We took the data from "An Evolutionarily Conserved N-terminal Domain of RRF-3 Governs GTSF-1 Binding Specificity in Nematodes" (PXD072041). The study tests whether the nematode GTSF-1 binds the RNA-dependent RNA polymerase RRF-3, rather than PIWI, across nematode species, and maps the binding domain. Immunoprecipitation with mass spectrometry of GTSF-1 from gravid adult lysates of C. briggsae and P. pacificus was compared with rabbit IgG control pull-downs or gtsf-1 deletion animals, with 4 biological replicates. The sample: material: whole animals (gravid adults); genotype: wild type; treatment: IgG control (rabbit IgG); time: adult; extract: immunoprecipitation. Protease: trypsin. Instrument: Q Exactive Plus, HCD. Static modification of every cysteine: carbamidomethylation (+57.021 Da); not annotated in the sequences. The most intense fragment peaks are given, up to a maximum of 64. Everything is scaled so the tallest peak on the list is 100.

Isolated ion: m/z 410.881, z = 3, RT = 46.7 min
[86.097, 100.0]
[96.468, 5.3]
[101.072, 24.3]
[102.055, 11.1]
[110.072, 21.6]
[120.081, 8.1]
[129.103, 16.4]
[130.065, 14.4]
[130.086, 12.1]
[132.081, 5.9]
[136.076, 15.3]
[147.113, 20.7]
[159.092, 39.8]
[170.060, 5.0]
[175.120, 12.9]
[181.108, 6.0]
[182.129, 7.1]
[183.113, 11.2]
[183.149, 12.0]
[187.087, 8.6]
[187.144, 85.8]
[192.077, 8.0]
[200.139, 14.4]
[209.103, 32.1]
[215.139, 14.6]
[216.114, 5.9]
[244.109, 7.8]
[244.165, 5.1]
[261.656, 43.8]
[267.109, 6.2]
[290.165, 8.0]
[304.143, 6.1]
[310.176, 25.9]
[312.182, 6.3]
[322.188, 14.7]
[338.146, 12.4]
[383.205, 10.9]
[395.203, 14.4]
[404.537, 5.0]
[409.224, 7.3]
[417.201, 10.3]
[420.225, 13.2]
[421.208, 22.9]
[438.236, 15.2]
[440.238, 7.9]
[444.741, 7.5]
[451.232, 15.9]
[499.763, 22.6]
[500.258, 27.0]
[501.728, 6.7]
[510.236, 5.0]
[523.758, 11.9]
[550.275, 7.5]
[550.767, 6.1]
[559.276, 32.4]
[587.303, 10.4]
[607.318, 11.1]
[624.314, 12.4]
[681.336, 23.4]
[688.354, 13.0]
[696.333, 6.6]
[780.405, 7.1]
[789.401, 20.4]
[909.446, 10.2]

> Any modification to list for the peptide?
No, there is none to report.

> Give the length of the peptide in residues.
10 residues long.

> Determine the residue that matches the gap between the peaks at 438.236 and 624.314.
They sit 186.078 apart, and that matches tryptophan (W) (residue mass 186.079).

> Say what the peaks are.
147.11 y1 | 310.18 y2 | 438.24 y3 | 624.31 y4 | 681.34 y5 | 780.41 y6 | 909.45 y7 | 523.76 y8²⁺ | 559.28 y9²⁺ | 322.19 b3 | 451.23 b4 | 607.32 b6 | 129.10 y1-H2O | 130.09 y1-NH3 | 420.23 y3-H2O | 421.21 y3-NH3 | 550.28 y9-H2O²⁺ | 550.77 y9-NH3²⁺ | 181.11 internal AH-CO | 209.10 internal AH | 216.11 internal GW-CO | 244.11 internal GW | 267.11 internal HE | 338.15 internal AHE | 86.10 imm(L/I) | 101.07 imm(Q) | 102.06 imm(E) | 110.07 imm(H) | 136.08 imm(Y) | 159.09 imm(W)

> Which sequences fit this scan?
LAHEVGWQYK (99%)
Another precursor seems to contribute: TLQVTTFQHR [z=3] - 175.12 y1 | 215.14 b2 | 440.24 y3 | 587.30 y4 | 688.35 y5 | 789.40 y6